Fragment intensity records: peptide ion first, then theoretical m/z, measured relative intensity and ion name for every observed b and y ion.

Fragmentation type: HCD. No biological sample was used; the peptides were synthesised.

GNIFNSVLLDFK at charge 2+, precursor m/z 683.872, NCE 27
147.1128	8	y_1
172.0717	58	b_2
285.1557	43	b_3
294.1812	23	y_2
409.2082	27	y_3
432.2242	6	b_4
522.2922	19	y_4
546.2671	4	b_5
598.3397	3	y_10²⁺
633.2991	2	b_6
635.3763	27	y_5
732.3675	1	b_7
734.4447	20	y_6
821.4767	33	y_7
845.4516	6	b_8
935.5197	75	y_8
958.5356	2	b_9
1082.5880	100	y_9
1195.6721	9	y_10

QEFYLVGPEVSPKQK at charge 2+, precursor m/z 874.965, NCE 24
147.1128	1	y_1
258.1085	14	b_2
275.1714	2	y_2
405.1768	15	b_3
500.3191	15	y_4
568.2402	9	b_4
587.3511	12	y_5
591.3481	2	y_11²⁺
672.8797	2	y_12²⁺
681.3243	16	b_5
686.4196	4	y_6
746.4139	11	y_13²⁺
780.3926	14	b_6
801.9117	2	b_14²⁺
810.9352	1	y_14²⁺
837.4141	5	b_7
912.5149	27	y_8
969.5364	100	y_9
1068.6047	42	y_10
1162.5779	2	b_10
1181.6888	17	y_11
1249.6100	2	b_11
1344.7522	10	y_12
1491.8206	9	y_13

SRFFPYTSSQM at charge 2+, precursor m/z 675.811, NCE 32
150.0583	27	y_1
244.1404	11	b_2
278.1169	17	y_2
318.1686	27	b_5²⁺
365.1489	10	y_3
391.2088	18	b_3
450.2242	19	b_7²⁺
538.2772	100	b_4
635.3300	9	b_5
798.3933	70	b_6
813.3447	11	y_7
899.4410	52	b_7
986.4730	35	b_8
1073.5051	27	b_9
1201.5636	11	b_10

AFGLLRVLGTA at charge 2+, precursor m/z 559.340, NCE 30
191.1026	10	y_2
219.1128	31	b_2
248.1241	9	y_3
276.1343	35	b_3
329.7054	1	b_6²⁺
379.2396	2	b_7²⁺
389.2183	6	b_4
435.7816	2	b_8²⁺
450.2873	1	y_9²⁺
460.2766	1	y_5
464.2924	1	b_9²⁺
502.3024	1	b_5
514.8162	7	b_10²⁺
523.8215	2	y_10²⁺
616.3777	18	y_6
658.4035	8	b_6
729.4617	49	y_7
757.4719	13	b_7
842.5458	17	y_8
870.5560	30	b_8
899.5673	100	y_9
927.5775	17	b_9
1028.6251	3	b_10
1046.6357	3	y_10

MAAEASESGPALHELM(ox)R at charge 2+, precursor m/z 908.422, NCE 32
175.1190	31	y_1
203.0849	81	b_2
274.1220	100	b_3
322.1544	15	y_2
403.1646	62	b_4
435.2384	27	y_3
474.2017	23	b_5
491.7606	12	y_8²⁺
520.2713	19	y_9²⁺
561.2337	8	b_6
563.7873	19	y_10²⁺
564.2810	50	y_4
671.8246	23	y_12²⁺
690.2763	8	b_7
701.3399	69	y_5
707.3432	38	y_13²⁺
771.8645	19	y_14²⁺
807.3831	27	y_15²⁺
814.4240	31	y_6
842.9016	8	y_16²⁺
885.4611	12	y_7
982.5139	73	y_8
1039.5353	62	y_9
1126.5674	88	y_10
1252.5626	15	b_13
1255.6100	42	y_11
1342.6420	77	y_12
1381.6052	12	b_14
1413.6791	50	y_13
1542.7217	8	y_14
1613.7588	8	y_15
1641.7247	12	b_16

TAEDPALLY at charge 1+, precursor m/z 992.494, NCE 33
173.0921	37	b_2
295.1652	8	y_2
302.1347	17	b_3
408.2493	6	y_3
417.1616	62	b_4
514.2144	16	b_5
576.3392	34	y_5
585.2515	75	b_6
698.3356	100	b_7
811.4196	34	b_8

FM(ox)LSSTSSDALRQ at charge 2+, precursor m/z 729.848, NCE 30
295.1111	89	b_2
408.1952	27	b_3
495.2272	8	b_4
582.2592	2	b_5
582.7964	2	y_11²⁺
656.3141	2	y_12²⁺
656.8137	2	b_12²⁺
689.3577	3	y_6
776.3897	1	y_7
877.4374	29	y_8
964.4694	45	y_9
1051.5015	75	y_10
1164.5854	100	y_11

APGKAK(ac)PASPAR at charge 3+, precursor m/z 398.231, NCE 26
169.0972	14	b_2
172.1080	7	y_3²⁺
175.1190	9	y_1
215.6241	4	y_4²⁺
298.1818	14	b_6²⁺
299.6690	32	y_6²⁺
343.2088	53	y_3
346.7081	32	b_7²⁺
354.2136	9	b_4
382.2267	11	b_8²⁺
384.7218	2	y_7²⁺
425.2507	2	b_5
425.7427	4	b_9²⁺
430.2408	63	y_4
484.2878	9	y_9²⁺
501.2780	26	y_5
512.7985	77	y_10²⁺
561.3250	79	y_11²⁺
595.3562	19	b_6
598.3307	100	y_6
692.4090	2	b_7
763.4461	2	b_8
768.4363	9	y_7
839.4734	16	y_8

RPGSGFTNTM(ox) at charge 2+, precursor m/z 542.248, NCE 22
166.0532	89	y_1
254.1611	15	b_2
267.1009	76	y_2
381.1439	16	y_3
409.2012	6	b_8²⁺
455.2361	4	b_5
459.7250	37	b_9²⁺
482.1915	13	y_4
602.3045	24	b_6
703.3522	32	b_7
817.3951	78	b_8
830.3349	7	y_8
918.4428	100	b_9

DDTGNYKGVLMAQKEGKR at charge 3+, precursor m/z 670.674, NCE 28
175.1190	53	y_1
231.0612	53	b_2
309.1901	19	y_5²⁺
332.1089	22	b_3
360.2354	37	y_3
373.2194	12	y_6²⁺
389.1303	3	b_4
408.7379	47	y_7²⁺
426.1801	3	b_8²⁺
474.2582	44	y_8²⁺
475.7143	6	b_9²⁺
489.2780	84	y_4
503.1732	12	b_5
530.8002	37	y_9²⁺
532.2563	9	b_10²⁺
580.3344	9	y_10²⁺
597.7766	6	b_11²⁺
608.8452	72	y_11²⁺
617.3729	78	y_5
666.2366	12	b_6
672.8926	87	y_12²⁺
745.4315	53	y_6
754.4243	50	y_13²⁺
811.4458	34	y_14²⁺
816.4686	75	y_7
825.8932	16	b_15²⁺
839.9565	100	y_15²⁺
851.3530	9	b_8
890.4803	56	y_16²⁺
918.4515	31	b_17²⁺
947.5091	34	y_8
950.4214	41	b_9
1060.5931	12	y_9
1063.5055	34	b_10
1194.5459	12	b_11
1216.6831	6	y_11
1393.6416	6	b_13